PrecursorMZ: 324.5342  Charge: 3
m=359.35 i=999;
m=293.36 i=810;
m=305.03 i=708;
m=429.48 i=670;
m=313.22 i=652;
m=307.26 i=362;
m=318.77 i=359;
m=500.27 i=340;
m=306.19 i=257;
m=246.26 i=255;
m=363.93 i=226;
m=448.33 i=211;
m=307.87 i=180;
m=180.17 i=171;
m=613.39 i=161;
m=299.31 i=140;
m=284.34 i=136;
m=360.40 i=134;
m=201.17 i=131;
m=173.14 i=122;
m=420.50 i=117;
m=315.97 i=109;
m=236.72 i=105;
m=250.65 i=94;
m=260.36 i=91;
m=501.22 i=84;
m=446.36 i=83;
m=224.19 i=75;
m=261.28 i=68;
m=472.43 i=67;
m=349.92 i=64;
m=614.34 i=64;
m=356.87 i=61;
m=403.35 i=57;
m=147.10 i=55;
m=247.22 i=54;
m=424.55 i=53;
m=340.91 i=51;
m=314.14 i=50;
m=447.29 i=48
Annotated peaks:
ion	m/z
y1	147.10
y3 2+	180.17
y4 2+	236.72
y2	246.26
b4 2+	250.65
b5 2+	307.26
parent-H2O 3+	318.77
y6-H2O 2+	349.92
y3	359.35
y3 isotope	360.40
b6 2+	363.93
y4	472.43
b4	500.27
b4 isotope	501.22
b5	613.39
b5 isotope	614.34
ID: VRDEIIVK
Match confidence: probable, 95%
Alternative assignments: none
Calculated mass: 970.5811 Da; Precursor error: -0.4 ppm; Matched intensity: 42%; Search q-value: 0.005; Measured neutral mass: 970.581 Da; Residues the ladder does not order: V1-E4

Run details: Organisms in this study: Bathymodiolus thermophilus and Bathymodiolus azoricus. Recorded for this sample: material: gill tissue. The digesting enzyme was trypsin. Expect fragment mass errors of up to 0.5 m/z.